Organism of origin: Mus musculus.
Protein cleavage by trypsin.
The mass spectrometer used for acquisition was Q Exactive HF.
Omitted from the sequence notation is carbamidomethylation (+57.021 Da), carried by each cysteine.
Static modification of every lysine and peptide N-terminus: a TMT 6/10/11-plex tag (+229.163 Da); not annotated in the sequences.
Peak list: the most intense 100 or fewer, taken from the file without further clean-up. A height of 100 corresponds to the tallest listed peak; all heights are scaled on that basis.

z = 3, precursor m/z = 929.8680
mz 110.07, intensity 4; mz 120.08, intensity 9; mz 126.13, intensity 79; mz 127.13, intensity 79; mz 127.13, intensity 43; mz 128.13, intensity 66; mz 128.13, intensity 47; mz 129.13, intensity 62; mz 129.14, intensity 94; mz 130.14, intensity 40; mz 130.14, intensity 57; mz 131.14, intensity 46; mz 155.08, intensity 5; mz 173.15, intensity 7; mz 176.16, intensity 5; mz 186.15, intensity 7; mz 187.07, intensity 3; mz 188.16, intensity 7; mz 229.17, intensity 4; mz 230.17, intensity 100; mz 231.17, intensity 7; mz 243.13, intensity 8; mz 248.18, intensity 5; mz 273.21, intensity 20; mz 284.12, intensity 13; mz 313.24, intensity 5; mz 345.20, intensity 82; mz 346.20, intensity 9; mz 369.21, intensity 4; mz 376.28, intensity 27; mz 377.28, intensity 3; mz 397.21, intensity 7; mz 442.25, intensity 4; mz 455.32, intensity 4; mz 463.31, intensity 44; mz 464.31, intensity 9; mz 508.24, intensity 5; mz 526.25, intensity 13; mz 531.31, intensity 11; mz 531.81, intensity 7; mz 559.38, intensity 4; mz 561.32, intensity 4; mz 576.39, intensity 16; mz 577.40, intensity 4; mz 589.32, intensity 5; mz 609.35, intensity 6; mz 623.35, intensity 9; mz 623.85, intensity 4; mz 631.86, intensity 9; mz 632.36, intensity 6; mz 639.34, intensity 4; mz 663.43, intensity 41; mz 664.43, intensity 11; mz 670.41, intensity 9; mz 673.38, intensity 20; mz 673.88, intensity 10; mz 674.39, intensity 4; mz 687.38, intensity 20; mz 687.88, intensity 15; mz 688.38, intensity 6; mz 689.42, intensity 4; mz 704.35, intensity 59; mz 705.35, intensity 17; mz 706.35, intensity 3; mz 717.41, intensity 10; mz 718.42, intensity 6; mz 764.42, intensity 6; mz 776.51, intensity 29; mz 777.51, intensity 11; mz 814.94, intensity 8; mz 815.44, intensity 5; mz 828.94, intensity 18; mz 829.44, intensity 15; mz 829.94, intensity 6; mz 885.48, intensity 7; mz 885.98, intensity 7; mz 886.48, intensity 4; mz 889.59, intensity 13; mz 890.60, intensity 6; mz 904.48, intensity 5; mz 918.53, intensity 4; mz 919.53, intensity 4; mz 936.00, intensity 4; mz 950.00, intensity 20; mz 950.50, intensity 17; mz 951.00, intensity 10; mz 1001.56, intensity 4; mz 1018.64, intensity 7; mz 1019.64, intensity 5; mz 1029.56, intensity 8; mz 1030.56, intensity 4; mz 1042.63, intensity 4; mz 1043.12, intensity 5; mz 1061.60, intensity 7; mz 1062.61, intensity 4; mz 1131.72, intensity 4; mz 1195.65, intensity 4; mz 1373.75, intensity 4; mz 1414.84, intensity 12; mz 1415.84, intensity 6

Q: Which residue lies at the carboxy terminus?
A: Lysine (K).

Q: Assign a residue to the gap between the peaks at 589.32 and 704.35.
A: The spacing comes out at 115.03. That corresponds to aspartate (D), residue mass 115.03.

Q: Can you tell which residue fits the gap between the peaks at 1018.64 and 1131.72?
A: The gap amounts to 113.08; the matching residue is leucine or isoleucine (L/I) at residue mass 113.08.

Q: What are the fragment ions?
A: 120.08 -> immonium F; 126.13 -> tag reporter; 127.13 -> tag reporter; 127.13 -> tag reporter; 128.13 -> tag reporter; 128.13 -> tag reporter; 129.13 -> tag reporter; 129.14 -> tag reporter; 130.14 -> tag reporter; 130.14 -> tag reporter; 131.14 -> tag reporter; 155.08 -> internal PG; 187.07 -> internal GE; 230.17 -> whole tag; 231.17 -> whole tag iso1; 243.13 -> internal EL; 284.12 -> internal PGE; 345.20 -> b1; 346.20 -> b1 iso1; 376.28 -> y1; 377.28 -> y1 iso1; 397.21 -> internal PGEL; 442.25 -> b2; 455.32 -> internal KP; 463.31 -> y2; 464.31 -> y2 iso1; 526.25 -> internal PGELE; 531.31 -> b5²⁺; 531.81 -> b5²⁺ iso1; 561.32 -> a3; 576.39 -> y3; 577.40 -> y3 iso1; 589.32 -> b3; 623.35 -> b7²⁺; 623.85 -> b7²⁺ iso1; 639.34 -> internal PGELEI; 663.43 -> y4; 664.43 -> y4 iso1; 670.41 -> internal KPSQ; 687.38 -> b8²⁺; 687.88 -> b8²⁺ iso1; 688.38 -> b8²⁺ iso2; 704.35 -> b4; 705.35 -> b4 iso1; 706.35 -> b4 iso2; 717.41 -> internal PFDK; 718.42 -> internal PFDK iso1; 764.42 -> b10²⁺; 776.51 -> y5; 777.51 -> y5 iso1; 828.94 -> b11²⁺; 829.44 -> b11²⁺ iso1; 829.94 -> b11²⁺ iso2; 885.48 -> b12²⁺; 885.98 -> b12²⁺ iso1; 886.48 -> b12²⁺ iso2; 889.59 -> y6; 890.60 -> y6 iso1; 950.00 -> b13²⁺; 950.50 -> b13²⁺ iso1; 951.00 -> b13²⁺ iso2; 1018.64 -> y7; 1019.64 -> y7 iso1; 1042.63 -> y15²⁺; 1043.12 -> y15²⁺ iso1; 1061.60 -> b5; 1062.61 -> b5 iso1; 1131.72 -> y8; 1373.75 -> b8; 1414.84 -> y11; 1415.84 -> y11 iso1

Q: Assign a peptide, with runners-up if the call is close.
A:
#1 DPFDKPSQPGELEILSISK (high)

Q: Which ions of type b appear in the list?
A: b1, b2, b3, b4, b5, b7, b8, b10, b11, b12 and b13.

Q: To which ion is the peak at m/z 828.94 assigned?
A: At m/z 828.94: b11²⁺, corresponding to the first 11 residues (DPFDKPSQPGE), charge 2+.

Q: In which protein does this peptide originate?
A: Titin (Ttn, A2ASS6), residues 32215 to 32233.

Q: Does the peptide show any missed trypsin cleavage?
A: No missed cleavages.